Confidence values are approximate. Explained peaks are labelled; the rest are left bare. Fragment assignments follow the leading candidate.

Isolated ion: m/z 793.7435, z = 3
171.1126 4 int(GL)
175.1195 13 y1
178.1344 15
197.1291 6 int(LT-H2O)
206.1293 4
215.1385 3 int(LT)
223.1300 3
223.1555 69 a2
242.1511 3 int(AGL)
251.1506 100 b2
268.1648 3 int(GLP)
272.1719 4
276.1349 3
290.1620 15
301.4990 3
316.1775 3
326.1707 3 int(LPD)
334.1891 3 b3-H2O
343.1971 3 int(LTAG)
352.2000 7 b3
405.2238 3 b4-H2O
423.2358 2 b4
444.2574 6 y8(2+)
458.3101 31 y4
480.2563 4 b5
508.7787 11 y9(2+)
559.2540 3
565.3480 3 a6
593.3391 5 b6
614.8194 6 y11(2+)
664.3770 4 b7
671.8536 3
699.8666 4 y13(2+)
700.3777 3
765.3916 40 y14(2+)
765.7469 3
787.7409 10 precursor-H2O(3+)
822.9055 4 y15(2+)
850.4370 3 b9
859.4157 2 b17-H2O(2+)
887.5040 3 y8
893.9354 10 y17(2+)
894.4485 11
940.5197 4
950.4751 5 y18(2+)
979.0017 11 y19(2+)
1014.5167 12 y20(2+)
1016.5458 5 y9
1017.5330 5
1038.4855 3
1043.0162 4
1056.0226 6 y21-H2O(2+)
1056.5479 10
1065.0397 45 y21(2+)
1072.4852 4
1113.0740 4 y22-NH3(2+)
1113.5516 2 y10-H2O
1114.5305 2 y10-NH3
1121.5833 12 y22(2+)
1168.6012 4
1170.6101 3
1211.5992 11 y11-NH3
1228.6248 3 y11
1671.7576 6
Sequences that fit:
- HLTAGLAADMGLPDESRADLLGR - 99%
Modified residues: none
Neutral mass: 2378.209 Da

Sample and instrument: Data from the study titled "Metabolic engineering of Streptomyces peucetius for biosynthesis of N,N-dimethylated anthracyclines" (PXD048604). Taxon: Streptomyces peucetius subsp. caesius. The protease here was trypsin. Precursors were fragmented using HCD; instrument: Q Exactive HF.